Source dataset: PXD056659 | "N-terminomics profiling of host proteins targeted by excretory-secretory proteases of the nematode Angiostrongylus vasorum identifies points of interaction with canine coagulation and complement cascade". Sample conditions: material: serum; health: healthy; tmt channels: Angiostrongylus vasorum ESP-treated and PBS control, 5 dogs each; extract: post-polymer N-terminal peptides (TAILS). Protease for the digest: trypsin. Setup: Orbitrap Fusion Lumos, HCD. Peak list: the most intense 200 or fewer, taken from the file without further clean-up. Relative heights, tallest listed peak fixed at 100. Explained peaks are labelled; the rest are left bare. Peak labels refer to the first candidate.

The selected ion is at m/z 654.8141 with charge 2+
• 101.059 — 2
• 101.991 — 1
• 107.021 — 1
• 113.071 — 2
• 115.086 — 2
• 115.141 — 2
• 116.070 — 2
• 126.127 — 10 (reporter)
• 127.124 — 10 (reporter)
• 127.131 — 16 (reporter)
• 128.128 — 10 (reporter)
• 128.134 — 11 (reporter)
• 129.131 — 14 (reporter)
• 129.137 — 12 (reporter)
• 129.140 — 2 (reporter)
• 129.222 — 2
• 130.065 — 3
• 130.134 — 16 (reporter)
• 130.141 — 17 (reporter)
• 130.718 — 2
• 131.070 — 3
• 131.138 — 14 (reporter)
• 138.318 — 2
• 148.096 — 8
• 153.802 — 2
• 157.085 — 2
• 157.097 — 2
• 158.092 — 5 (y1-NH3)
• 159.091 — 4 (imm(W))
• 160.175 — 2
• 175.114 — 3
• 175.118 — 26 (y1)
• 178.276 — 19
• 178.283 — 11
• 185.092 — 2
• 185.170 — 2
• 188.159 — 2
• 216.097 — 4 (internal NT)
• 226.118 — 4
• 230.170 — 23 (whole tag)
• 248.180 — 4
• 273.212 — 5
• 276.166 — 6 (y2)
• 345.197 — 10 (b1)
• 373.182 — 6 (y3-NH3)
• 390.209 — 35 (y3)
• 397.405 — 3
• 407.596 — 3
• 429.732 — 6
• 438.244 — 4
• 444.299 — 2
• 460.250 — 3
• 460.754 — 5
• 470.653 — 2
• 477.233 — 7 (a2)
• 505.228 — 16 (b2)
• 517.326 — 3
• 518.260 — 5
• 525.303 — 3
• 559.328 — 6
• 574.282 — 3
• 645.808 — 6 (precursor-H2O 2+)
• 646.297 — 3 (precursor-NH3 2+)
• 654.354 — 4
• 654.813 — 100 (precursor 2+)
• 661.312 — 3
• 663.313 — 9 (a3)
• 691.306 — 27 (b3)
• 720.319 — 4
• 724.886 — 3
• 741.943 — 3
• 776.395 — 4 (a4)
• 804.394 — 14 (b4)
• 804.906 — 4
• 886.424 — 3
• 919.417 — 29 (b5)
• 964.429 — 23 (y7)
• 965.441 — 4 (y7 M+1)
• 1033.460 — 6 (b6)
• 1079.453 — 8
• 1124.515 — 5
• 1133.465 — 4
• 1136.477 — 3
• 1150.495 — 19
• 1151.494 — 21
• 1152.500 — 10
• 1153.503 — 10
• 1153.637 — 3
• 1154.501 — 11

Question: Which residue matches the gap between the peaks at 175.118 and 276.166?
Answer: The match is threonine (T): gap 101.048, residue mass 101.048.

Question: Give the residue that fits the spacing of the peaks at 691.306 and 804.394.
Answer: gap=113.088; residue=leucine or isoleucine (L/I); residue mass=113.084

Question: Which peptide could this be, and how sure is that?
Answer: (+229.16)-DC(+57.02)WIDNTR (0.99)

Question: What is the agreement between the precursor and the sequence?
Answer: That is an error of +0.4 ppm, since the calculated m/z is 654.8138.

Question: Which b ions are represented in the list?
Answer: b1, b2, b3, b4, b5 and b6.

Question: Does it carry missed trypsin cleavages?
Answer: No site was missed.